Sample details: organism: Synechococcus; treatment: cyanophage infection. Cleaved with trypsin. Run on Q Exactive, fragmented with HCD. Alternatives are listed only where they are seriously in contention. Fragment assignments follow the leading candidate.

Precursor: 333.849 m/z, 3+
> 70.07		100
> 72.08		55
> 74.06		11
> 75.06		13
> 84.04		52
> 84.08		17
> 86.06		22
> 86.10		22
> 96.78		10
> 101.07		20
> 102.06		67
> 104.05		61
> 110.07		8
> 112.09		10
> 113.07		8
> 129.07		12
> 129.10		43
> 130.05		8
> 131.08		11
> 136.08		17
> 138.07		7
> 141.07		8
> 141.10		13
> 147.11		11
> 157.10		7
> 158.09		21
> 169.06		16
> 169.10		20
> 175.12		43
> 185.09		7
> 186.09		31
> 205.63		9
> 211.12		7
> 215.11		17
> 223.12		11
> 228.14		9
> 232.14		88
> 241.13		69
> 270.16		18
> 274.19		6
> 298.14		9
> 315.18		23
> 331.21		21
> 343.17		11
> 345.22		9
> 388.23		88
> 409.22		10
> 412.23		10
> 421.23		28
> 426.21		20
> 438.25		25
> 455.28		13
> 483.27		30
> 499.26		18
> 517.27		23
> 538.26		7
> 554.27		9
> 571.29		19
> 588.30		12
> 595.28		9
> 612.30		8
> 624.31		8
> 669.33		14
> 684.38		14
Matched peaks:
175.12  y1
232.14  y2
331.21  y3
388.23  y4
517.27  y5
588.30  y6
421.23  y8++
315.18  b2
158.09  b2++
412.23  b3
483.27  b4
612.30  b5
669.33  b6
215.11  y2-NH3
499.26  y5-H2O
595.28  b5-NH3
131.08  a1
455.28  a4
129.10  internal GV-CO
141.10  internal PA-CO
157.10  internal GV
169.10  internal PA
298.14  internal PAE
70.07  imm(P)
72.08  imm(V)
74.06  imm(T)
84.04  imm(E-H2O)
102.06  imm(E)
112.09  imm(R-NH3)
Best match: [Carbamidomethyl]-TRPAEGVGR, 85%
Modified residues: carbamidomethylation on the N-terminus; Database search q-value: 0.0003; Residues whose order the peaks leave open: none